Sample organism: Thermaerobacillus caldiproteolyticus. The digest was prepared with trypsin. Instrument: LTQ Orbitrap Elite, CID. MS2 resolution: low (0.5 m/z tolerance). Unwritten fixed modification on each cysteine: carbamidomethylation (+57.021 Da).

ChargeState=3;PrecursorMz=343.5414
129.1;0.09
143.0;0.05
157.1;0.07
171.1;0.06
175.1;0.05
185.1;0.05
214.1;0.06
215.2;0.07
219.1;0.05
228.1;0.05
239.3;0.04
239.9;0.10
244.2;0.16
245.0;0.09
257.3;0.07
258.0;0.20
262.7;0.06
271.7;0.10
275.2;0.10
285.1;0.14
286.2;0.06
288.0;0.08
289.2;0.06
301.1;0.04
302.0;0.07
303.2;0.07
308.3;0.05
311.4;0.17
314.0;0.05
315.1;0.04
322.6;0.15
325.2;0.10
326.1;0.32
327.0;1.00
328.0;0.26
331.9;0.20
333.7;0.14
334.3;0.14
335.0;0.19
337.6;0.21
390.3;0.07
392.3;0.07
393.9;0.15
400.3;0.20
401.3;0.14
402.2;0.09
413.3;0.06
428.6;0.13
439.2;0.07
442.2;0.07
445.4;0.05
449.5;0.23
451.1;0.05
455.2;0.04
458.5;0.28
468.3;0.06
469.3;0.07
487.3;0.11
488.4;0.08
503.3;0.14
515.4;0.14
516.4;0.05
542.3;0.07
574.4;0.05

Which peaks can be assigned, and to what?
ion	m/z
y1-H2O	129.1
y5++	244.2
b5++	271.7
b6-H2O++	311.4
y4	390.3
b4	455.2
y9++	458.5
y5	487.3
b5	542.3
y6	574.4

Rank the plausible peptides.
LNKVSPTAAK (secure, 99%)

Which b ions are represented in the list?
b4 and b5.

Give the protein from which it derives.
Two-component system response regulator ResD (HNR31_000039, A0A7V9Z3B5), residues 212 to 221.

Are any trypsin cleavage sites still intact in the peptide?
1 altogether: after K3.

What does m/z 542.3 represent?
The peak at m/z 542.3 is assigned to b5, which represents the first 5 residues (LNKVS), charge 1+.